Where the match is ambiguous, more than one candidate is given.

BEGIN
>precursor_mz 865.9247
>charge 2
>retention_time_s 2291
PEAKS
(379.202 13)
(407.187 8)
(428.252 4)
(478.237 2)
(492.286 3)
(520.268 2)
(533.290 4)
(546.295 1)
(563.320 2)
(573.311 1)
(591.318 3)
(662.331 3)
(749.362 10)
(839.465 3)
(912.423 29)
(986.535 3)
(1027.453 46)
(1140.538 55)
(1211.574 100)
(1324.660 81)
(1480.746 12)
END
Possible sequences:
- YSGVIALDYSENMLR (confidence 0.99)
PTMs: none
Elemental formula: C76H119N19O25S
Monoisotopic mass: 1729.8345 Da
Error: +0.2 ppm
Protein match: Uncharacterized methyltransferase At2g41040, chloroplastic (At2g41040, Q0WPT7)
Species: Arabidopsis thaliana
Measured neutral mass: 1729.835 Da
Residues the ladder does not order: Y1-S2, G3-V4, N12-R15
Ion assignments: 1211.574 = y10+; 1324.660 = y11+; 1140.538 = y9+; 1027.453 = y8+; 912.423 = y7+; 1480.746 = y13+; 749.362 = y6+; 533.290 = y4+; 591.318 = b6+; 662.331 = y5+; 563.320 = a6+; 573.311 = b6-H2O+

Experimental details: Source species: Arabidopsis thaliana. Sample details: strain: Col-0; time: 2.5 weeks growth; medium: soil, 16 hour photoperiod. The enzyme used for digestion was trypsin. The mass spectrometer used for acquisition was Q Exactive.